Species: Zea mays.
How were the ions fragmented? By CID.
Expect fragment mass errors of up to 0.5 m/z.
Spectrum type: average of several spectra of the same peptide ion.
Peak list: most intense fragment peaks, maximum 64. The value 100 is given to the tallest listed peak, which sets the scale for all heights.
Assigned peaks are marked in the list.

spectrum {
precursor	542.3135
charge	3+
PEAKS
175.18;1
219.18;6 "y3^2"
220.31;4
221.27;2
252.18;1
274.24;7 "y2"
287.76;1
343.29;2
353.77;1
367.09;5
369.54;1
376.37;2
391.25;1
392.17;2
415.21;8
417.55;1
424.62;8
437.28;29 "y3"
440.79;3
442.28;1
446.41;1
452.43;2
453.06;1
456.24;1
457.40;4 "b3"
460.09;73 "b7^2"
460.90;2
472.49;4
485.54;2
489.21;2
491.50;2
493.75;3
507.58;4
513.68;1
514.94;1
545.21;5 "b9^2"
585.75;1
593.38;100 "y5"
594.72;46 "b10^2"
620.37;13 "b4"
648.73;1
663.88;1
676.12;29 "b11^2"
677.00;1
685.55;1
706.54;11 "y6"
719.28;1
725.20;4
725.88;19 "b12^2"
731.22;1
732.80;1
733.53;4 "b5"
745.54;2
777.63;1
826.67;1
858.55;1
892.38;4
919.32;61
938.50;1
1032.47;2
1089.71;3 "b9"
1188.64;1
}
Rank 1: [+229.1629]-AGVYLDALGVYVR
Confidence: 99%
Modifications: a TMT 6/10/11-plex tag on the N-terminus | Intensity explained: 69%